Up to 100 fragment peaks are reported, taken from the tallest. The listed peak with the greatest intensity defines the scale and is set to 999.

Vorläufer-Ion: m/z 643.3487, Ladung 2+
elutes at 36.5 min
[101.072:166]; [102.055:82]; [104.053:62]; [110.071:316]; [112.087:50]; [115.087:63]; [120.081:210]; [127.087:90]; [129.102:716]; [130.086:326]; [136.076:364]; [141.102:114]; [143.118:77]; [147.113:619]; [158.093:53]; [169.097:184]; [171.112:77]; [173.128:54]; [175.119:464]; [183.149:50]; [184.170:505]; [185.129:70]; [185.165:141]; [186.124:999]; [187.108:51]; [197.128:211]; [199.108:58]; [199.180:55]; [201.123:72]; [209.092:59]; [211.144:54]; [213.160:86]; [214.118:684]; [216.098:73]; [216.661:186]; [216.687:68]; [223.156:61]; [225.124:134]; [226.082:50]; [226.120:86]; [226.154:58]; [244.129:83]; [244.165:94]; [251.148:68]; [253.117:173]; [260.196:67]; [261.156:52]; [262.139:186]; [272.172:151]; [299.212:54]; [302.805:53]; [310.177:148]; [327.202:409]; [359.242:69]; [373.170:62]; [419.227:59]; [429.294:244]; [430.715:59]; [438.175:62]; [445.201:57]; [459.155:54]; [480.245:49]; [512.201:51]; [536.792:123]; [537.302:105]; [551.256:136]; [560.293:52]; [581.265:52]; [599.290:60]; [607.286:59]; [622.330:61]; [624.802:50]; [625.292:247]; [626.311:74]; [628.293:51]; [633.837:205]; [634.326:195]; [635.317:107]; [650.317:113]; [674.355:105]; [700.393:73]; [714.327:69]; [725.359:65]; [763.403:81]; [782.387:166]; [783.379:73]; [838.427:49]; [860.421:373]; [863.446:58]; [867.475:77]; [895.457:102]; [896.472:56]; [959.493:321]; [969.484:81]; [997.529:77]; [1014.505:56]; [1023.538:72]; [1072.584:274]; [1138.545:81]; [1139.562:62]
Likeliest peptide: NVLVGEHNIYK
P(correct): 99%
Runners-up: none found
Formula: C58H92N16O17 | Bond coverage: 8 of 10 | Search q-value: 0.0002 | Neutral mass: 1284.683 Da | Stretches of unproven order: N1-V2, G5-E6
Fragment ions: {"147.113": "y1", "310.177": "y2", "537.302": "y4", "674.355": "y5", "860.421": "y7", "430.715": "y7++", "959.493": "y8", "480.245": "y8++", "1072.584": "y9", "536.792": "y9++", "214.118": "b2", "327.202": "b3", "863.446": "b8", "1139.562": "b10", "129.102": "y1-H2O", "130.086": "y1-NH3", "186.124": "a2", "299.212": "a3", "438.175": "int. GEHN", "102.055": "E immonium", "110.071": "H immonium", "136.076": "Y immonium"}

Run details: The sample under study is from Mus musculus. Recorded for this sample: strain: C57BL/6; material: jejunum enterocytes. Enzyme used for proteolysis: trypsin. Fragmentation mode: HCD.